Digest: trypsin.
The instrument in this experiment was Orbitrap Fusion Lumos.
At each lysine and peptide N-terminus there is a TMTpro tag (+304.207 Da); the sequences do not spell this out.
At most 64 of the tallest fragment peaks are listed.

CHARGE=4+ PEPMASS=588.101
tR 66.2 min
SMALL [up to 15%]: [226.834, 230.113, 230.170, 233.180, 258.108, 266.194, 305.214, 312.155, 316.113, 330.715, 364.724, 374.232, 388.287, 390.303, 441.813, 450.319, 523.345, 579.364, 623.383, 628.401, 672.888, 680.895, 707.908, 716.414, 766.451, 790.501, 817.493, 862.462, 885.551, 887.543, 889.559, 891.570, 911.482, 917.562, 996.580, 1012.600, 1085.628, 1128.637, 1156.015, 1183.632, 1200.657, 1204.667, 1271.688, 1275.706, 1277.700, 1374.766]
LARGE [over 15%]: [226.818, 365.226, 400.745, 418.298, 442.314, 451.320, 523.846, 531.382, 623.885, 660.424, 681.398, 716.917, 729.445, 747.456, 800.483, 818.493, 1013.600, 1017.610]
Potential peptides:
1) LIESAVAN(+0.98)AEYKK: 99%
PTMs: deamidation on N8
Backbone bonds with an ion: 11 of 12
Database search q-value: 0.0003
Protein match: Large ribosomal subunit protein uL22 (rplV, Q6MJ19)
Neutral mass: 2348.375 Da
Residues the ladder does not order: A9-E10
Marked peaks:
int. AN(+0.98)A	258.11
cleaved tag	305.21
int. N(+0.98)AE	316.11
a1	390.30
b1	418.30
y2++	442.31
y1	451.32
y3++	523.85
b2	531.38
y4-H2O++	579.36
y5++	623.89
b3	660.42
y6-NH3++	672.89
y6++	681.40
y7-H2O++	707.91
y7++	716.92
b4-H2O	729.45
b4	747.46
y8++	766.45
a5	790.50
b5-H2O	800.48
b5	818.49
b6	917.56